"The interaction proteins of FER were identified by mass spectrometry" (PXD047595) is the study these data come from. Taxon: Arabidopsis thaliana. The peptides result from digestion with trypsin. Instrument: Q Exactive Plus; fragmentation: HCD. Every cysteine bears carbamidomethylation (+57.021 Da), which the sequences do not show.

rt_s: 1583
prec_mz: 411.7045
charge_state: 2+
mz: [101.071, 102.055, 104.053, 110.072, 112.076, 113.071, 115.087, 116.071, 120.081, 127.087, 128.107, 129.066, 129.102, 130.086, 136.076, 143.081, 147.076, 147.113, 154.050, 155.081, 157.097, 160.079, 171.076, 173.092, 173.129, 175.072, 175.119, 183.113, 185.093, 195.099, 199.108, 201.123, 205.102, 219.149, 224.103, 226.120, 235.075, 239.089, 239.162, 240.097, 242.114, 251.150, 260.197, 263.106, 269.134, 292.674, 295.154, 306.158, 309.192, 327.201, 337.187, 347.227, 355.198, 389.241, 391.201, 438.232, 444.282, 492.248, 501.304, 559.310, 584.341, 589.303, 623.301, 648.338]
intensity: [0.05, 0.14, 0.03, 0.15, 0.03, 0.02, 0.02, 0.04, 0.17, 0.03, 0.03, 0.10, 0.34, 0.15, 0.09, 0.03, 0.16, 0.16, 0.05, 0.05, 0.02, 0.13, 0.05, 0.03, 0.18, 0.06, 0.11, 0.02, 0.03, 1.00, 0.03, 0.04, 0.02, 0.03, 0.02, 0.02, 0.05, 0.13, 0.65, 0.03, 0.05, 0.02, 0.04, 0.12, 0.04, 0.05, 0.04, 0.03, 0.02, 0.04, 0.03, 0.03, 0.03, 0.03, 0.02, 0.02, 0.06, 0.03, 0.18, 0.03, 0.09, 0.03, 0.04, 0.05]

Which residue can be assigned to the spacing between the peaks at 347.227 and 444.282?
Taking the difference yields 97.055, in agreement with proline (P), residue mass 97.053.

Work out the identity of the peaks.
147.11 (y(1)), 260.20 (y(2)), 347.23 (y(3)), 444.28 (y(4)), 501.30 (y(5)), 648.34 (y(6)), 175.07 (b(2)), 129.10 (y(1)-H2O), 130.09 (y(1)-NH3), 584.34 (y(6)-CH4SO), 147.08 (a(2)), 104.05 (imm. M)

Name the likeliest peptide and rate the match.
SSM(+15.99)GPSIK (very strong, 99%)